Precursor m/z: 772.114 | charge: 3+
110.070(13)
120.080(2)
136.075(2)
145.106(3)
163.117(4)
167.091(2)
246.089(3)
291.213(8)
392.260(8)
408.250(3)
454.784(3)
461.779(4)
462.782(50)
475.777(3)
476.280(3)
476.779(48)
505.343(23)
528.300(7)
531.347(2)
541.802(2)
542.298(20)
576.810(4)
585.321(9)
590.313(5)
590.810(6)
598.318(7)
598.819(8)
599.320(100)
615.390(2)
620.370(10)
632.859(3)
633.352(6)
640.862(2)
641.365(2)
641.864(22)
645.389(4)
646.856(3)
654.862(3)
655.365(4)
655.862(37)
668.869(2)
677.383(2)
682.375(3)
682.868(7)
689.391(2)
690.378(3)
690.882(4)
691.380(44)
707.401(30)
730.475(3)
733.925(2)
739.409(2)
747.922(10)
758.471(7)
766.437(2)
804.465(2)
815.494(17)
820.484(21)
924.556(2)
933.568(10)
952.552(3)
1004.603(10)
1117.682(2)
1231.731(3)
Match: [+144.1021]-K[+144.1021]NGGLGHMNIALLSDLTK[+144.1021] - near certain
Monoisotopic mass: 2313.3204 Da; Intensity explained: 75%; Cleavages seen: 16 of 17; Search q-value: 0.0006; Protein's organism: Homo sapiens; Stretches of unproven order: none
Explained peaks: 110.07 = immonium H, 145.11 = whole tag, 246.09 = internal-MN, 291.21 = y1, 392.26 = y2, 408.25 = b6 2+, 476.78 = b7 2+, 505.34 = y3, 531.35 = b2, 542.30 = b8 2+, 590.31 = b9-H2O 2+, 590.81 = b9-NH3 2+, 599.32 = b9 2+, 620.37 = y4, 633.35 = y17 3+, 645.39 = b4, 646.86 = b10-H2O 2+, 655.86 = b10 2+, 682.38 = b11-H2O 2+, 682.87 = b11-NH3 2+, 689.39 = y5-H2O, 690.38 = y5-NH3, 691.38 = b11 2+, 707.40 = y5, 730.48 = a5, 739.41 = b12-NH3 2+, 747.92 = b12 2+, 758.47 = b5, 766.44 = precursor-NH3 3+, 804.47 = b13 2+, 815.49 = b6, 820.48 = y6, 924.56 = a7, 933.57 = y7, 952.55 = b7, 1004.60 = y8, 1117.68 = y9, 1231.73 = y10

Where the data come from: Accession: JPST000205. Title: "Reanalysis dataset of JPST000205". The sample under study is from Homo sapiens. Recorded for this sample: strain: HCT116; material: cells; health: colorectal cancer; itraq mix: metastatic clone (116, 117) vs non-metastatic parent clone (114, 115). Protein cleavage by trypsin. Which instrument? LTQ Orbitrap Velos.